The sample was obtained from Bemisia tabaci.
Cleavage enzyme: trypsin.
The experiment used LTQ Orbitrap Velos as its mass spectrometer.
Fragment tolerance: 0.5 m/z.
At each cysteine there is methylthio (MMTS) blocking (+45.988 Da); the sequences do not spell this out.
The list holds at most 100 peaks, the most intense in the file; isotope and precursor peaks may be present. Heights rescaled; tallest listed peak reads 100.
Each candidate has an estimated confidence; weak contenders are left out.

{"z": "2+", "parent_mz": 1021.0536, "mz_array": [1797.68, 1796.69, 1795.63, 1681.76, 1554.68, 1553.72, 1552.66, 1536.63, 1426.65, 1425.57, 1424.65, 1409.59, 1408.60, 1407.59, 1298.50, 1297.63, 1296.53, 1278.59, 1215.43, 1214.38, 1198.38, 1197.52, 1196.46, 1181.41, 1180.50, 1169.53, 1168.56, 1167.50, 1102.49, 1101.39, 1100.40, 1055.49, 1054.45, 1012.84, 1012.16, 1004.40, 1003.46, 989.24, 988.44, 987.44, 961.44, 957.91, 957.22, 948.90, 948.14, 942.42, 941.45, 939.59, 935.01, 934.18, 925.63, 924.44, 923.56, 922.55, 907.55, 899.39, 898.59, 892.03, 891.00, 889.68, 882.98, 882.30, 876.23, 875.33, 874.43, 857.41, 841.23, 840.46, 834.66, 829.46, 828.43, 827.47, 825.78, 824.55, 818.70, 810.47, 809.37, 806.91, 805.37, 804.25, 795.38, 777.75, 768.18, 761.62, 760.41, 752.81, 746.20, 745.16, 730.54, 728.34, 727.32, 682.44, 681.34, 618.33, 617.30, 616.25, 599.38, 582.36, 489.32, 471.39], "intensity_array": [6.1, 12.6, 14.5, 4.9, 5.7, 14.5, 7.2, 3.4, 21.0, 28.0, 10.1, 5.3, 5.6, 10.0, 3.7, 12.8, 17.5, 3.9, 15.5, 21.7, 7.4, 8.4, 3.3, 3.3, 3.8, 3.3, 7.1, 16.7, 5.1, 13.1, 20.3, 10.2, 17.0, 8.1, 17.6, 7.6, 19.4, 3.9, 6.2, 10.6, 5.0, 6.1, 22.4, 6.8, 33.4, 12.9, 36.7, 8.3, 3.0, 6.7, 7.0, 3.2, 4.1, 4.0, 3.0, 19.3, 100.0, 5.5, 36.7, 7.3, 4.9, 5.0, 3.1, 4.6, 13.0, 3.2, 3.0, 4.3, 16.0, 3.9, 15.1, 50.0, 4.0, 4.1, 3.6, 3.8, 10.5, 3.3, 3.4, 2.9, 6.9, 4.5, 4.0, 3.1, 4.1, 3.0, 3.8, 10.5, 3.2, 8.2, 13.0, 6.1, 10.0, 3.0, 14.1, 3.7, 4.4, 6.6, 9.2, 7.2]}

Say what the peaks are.
489.32 -> y(4) | 617.30 -> y(5) +K | 827.47 -> y(7) +PI | 941.45 -> y(8) +N | 1054.45 -> y(9) +L | 1167.50 -> y(10) +I | 1296.53 -> y(11) +E | 1425.57 -> y(12) +E | 1553.72 -> y(13) +K | 834.66 -> y(14)²⁺ +N | 891.00 -> y(15)²⁺ +I | 616.25 -> b(5) | 745.16 -> b(6) +E | 874.43 -> b(7) +E | 987.44 -> b(8) +I | 1100.40 -> b(9) +L | 1214.38 -> b(10) +N | 1424.65 -> b(12) +PI | 1552.66 -> b(13) +K | 1795.63 -> b(15) +QD | 898.59 -> b(15)²⁺ | 948.14 -> b(16)²⁺ +V | 809.37 -> y(7)-H2O | 1278.59 -> y(11)-H2O | 1536.63 -> y(13)-NH3 | 727.32 -> b(6)-H2O | 1196.46 -> b(10)-H2O | 1197.52 -> b(10)-NH3 | 1407.59 -> b(12)-NH3 or y(12)-H2O | 1012.16 -> p-H2O²⁺ | 618.33 -> y(5)+i | 746.20 -> b(6)+i | 810.47 -> y(7)-H2O+i | 828.43 -> y(7)+i | 875.33 -> b(7)+i | 942.42 -> y(8)+i | 988.44 -> b(8)+i | 1055.49 -> y(9)+i | 1101.39 -> b(9)+i | 1168.56 -> y(10)+i | 1198.38 -> b(10)-NH3+i | 1215.43 -> b(10)+i | 1297.63 -> y(11)+i | 1426.65 -> y(12)+i | 1554.68 -> y(13)+i | 1796.69 -> b(15)+i

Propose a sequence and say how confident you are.
MEINKEEILNPIKQDVK (high)

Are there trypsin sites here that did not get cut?
The count is 2, after K5 and K13.

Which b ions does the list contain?
b5, b6, b7, b8, b9, b10, b12, b13, b15 and b16.

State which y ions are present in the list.
y4, y5, y7, y8, y9, y10, y11, y12, y13, y14 and y15.

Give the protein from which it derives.
Inorganic pyrophosphatase (BEMITA_LOCUS9776, A0A9P0CAM6), residues 13 to 29.